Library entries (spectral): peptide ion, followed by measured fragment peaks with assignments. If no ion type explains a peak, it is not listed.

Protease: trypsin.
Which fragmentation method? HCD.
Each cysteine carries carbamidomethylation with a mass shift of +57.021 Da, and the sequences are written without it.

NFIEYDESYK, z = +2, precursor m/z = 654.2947
<pre>
136.0759		1.000 imm Y
234.1241		0.401 a2
933.3937		0.232 y7
1046.4698		0.154 y8
262.1187		0.136 b2
804.3468		0.112 y6
147.1131		0.110 y1
375.2043		0.092 b3
397.2059		0.063 y3
526.2521		0.058 y4
915.3831		0.056 y7-H2O
358.1717		0.050 b3-NH3
310.1758		0.044 y2
</pre>
Reliability: high, 99%

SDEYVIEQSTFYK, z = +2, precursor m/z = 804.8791
<pre>
1015.5109		1.000 y8
332.1101		0.871 b3
902.4290		0.633 y7
203.0658		0.620 b2
495.1718		0.481 b4
1114.5807		0.472 y9
773.3861		0.220 y6
1277.6428		0.213 y10
645.3260		0.211 y5
175.0717		0.198 a2
467.1769		0.187 a4
310.1768		0.165 y2
457.2472		0.153 y3
594.2385		0.118 b5
756.3523		0.105 y6-NH3
566.2451		0.096 a5
558.2998		0.095 y4
477.1605		0.086 b4-H2O
576.2376		0.083 b5-H2O
</pre>
Reliability: high, 99%

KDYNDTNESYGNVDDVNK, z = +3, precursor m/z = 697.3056
<pre>
860.4100		1.000 y8
590.2805		0.533 y5
261.1575		0.521 y2
1049.4182		0.413 b9-H2O
1039.4304		0.405 a9
851.3495		0.385 b7
1023.4773		0.335 y9
803.3979		0.303 y7
226.1182		0.289 b2-H2O
360.2250		0.264 y3
1067.4231		0.260 b9
475.2490		0.258 y4
981.3976		0.256 y17^2
244.1306		0.253 b2
689.3557		0.238 y6
719.3041		0.221 b6-H2O
980.4036		0.198 b8
244.0928		0.172 internal NE
</pre>
Reliability: high, 99%

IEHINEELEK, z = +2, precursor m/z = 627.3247
<pre>
506.2607		1.000 y8^2
761.3701		0.743 y6
147.1134		0.661 y1
380.1941		0.546 b3
874.4507		0.478 y7
1011.5125		0.359 y8
258.1439		0.327 y2-H2O
865.4094		0.312 b7
215.1401		0.298 a2
276.1565		0.283 y2
</pre>
Reliability: high, 99%

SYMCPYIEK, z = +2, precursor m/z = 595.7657
<pre>
223.1082		1.000 a2
136.0760		0.564 imm Y
649.3634		0.504 y5
129.1025		0.422 y1-H2O
147.1131		0.412 y1
940.4246		0.322 y7
130.0866		0.238 y1-NH3
251.1029		0.222 b2
809.3885		0.191 y6
374.2097		0.083 internal PYI
276.1532		0.058 y2
389.2441		0.056 y3
</pre>
Reliability: high, 99%